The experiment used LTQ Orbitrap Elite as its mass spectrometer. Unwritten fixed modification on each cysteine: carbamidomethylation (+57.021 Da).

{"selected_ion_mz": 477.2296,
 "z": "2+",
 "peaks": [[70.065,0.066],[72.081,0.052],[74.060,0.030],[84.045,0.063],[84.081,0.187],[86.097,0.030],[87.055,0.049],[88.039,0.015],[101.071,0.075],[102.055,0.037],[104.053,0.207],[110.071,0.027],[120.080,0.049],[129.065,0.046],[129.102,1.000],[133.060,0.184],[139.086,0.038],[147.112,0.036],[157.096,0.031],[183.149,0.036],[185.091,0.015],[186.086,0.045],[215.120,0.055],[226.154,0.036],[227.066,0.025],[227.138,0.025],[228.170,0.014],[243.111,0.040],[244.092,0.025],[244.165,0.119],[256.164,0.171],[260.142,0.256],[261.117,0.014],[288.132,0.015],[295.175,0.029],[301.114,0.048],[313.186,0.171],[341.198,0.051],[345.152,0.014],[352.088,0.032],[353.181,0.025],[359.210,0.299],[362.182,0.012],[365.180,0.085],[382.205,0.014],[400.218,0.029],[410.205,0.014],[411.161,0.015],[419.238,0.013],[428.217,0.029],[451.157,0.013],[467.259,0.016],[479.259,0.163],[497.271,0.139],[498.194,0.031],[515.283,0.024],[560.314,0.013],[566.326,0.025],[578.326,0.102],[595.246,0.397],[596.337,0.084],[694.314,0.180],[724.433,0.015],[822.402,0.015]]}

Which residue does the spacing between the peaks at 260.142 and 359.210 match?
Observed 99.068, residue mass 99.068, matched to valine (V).

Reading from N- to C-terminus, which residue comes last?
Lysine (K)

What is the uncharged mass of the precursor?
952.445 Da, from (m/z − 1.00728) × 2.

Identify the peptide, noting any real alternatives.
MKVPSS(+79.97)PK
Certainty: 0.98

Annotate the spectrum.
147.11  y1
244.17  y2
411.16  y3
498.19  y4
595.25  y5
694.31  y6
822.40  y7
260.14  b2
359.21  b3
129.10  y1-H2O
226.15  y2-H2O
227.14  y2-NH3
313.19  y3-H3PO4
400.22  y4-H3PO4
497.27  y5-H3PO4
596.34  y6-H3PO4
724.43  y7-H3PO4
341.20  b3-H2O
157.10  int. PS-CO
185.09  int. PS
228.17  int. KV
352.09  int. PSS(+79.97)
451.16  int. VPSS(+79.97)
70.07  P immonium
72.08  V immonium
84.08  K-NH3 immonium
104.05  M immonium

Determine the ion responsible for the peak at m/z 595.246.
The m/z 595.246 peak is y5, meaning the last 5 residues (PSSPK), charge 1+.

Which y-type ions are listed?
y1, y2, y3, y4, y5, y6 and y7.

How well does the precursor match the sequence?
Theoretical m/z = 477.2299, thus error = -0.7 ppm.

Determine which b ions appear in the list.
b2 and b3.